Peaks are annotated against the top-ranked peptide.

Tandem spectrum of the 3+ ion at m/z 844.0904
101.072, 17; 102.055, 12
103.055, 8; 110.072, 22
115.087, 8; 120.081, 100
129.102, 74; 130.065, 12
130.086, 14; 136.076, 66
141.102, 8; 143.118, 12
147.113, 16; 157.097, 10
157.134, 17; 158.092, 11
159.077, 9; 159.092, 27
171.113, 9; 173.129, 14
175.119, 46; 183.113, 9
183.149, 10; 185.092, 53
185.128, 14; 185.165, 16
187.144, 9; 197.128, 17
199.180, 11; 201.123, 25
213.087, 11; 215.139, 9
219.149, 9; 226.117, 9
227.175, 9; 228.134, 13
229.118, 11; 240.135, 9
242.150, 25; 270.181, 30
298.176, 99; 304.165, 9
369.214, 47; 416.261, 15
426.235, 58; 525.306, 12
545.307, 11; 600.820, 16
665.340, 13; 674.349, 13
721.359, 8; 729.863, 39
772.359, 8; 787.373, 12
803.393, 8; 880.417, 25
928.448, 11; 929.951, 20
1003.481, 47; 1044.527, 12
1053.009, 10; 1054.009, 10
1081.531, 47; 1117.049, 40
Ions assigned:
175.119 → y1 +R
416.261 → y3 +LQ
545.307 → y4 +E
674.349 → y5 +E
803.393 → y6 +E
1044.527 → y8 +IQ
600.820 → y9++ +R
665.340 → y10++ +E
729.863 → y11++ +E
787.373 → y12++ +D
880.417 → y13++ +W
929.951 → y14++ +V
1003.481 → y15++ +F
1053.009 → y16++ +V
1081.531 → y17++ +G
1117.049 → y18++ +A
185.092 → b2 +[Acetyl]-AA
298.176 → b3 +L
369.214 → b4 +A
426.235 → b5 +G
525.306 → b6 +V
158.092 → y1-NH3
157.097 → a2
270.181 → a3
157.134 → int. AL-CO
185.128 → int. AL
228.134 → int. AGV
242.150 → int. IQ
304.165 → int. GVF
101.072 → imm Q
102.055 → imm E
120.081 → imm F
159.092 → imm W
Possible peptides:
#1 [Acetyl]-AALAGVFVWDEERIQEEELQR (confidence 0.99)
Mods: acetylation on the N-terminus
Elemental formula: C112H172N30O37
Matched intensity: 66%
From protein: StAR-related lipid transfer protein 7, mitochondrial (STARD7, Q9NQZ5)
Organism: Homo sapiens
Precursor neutral mass: 2529.249 Da

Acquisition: Sample source (organism): Homo sapiens. Recorded for this sample: material: primary fibroblasts; treatment: interleukin 1-beta; extract: cytoplasmic fraction; method: Q Exactive, data-dependent, label-free. Fragmentation technique: HCD.